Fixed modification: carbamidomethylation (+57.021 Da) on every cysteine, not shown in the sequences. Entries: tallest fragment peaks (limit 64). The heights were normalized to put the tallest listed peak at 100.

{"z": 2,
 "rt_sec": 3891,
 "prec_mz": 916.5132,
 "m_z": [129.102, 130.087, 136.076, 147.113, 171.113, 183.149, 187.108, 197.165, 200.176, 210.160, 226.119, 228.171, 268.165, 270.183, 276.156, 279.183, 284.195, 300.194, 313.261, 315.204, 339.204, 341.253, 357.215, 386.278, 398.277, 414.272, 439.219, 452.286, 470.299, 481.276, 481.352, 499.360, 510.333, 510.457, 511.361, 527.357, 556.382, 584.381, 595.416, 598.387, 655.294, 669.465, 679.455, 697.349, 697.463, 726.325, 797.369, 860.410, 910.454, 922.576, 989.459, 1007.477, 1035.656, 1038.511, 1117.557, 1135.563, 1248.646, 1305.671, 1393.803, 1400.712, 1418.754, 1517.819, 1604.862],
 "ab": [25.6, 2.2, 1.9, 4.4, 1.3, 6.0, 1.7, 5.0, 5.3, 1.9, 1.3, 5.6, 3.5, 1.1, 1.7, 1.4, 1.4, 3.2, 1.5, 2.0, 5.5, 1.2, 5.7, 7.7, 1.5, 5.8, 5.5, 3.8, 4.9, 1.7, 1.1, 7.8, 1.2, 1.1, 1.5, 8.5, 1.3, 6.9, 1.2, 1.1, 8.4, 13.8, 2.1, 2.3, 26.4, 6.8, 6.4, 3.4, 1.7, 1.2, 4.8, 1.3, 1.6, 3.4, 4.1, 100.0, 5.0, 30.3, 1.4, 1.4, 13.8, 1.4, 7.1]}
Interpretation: KVSVIGLPGALAASEYEK (confidence 0.50) / KVSVIGIPGALAASEYEK (confidence 0.50)
Neutral mass: 1831.012 Da
Labelled peaks for the first candidate: y1+ +K at 147.113, y2+ +E at 276.156, y3+ +Y at 439.219, y5+ +SE at 655.294, y6+ +A at 726.325, y7+ +A at 797.369, y8+ +L at 910.454, y10+ +GA at 1038.511, y11+ +P at 1135.563, y12+ +L at 1248.646, y13+ +G at 1305.671, y14+ +I at 1418.754, y15+ +V at 1517.819, y16+ +S at 1604.862, b2+ +KV at 228.171, b3+ +S at 315.204, b4+ +V at 414.272, b5+ +I at 527.357, b6+ +G at 584.381, b7+ +L at 697.463, b10+ +PGA at 922.576, b11+ +L at 1035.656, b15+ at 1393.803, y1-H2O+ at 129.102, y1-NH3+ at 130.087, y11-H2O+ at 1117.557, b2-H2O+ at 210.160, b5-NH3+ at 510.333, b7-H2O+ at 679.455, a2+ at 200.176, a4+ at 386.278, a5+ at 499.360, a6+ at 556.382, a7+ at 669.465, IG internal at 171.113, VS internal at 187.108, PGA internal at 226.119, GLP internal at 268.165, VIG internal at 270.183, IGL internal at 284.195, SVI internal at 300.194, LPGA internal at 339.204, SVIG internal at 357.215, PGALAA internal at 481.276, imm. Y at 136.076

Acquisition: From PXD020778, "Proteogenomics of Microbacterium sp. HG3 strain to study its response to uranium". Source organism: Microbacterium sp. Recorded for this sample: strain: HG3. The peptides result from digestion with trypsin. The instrument was Q Exactive HF.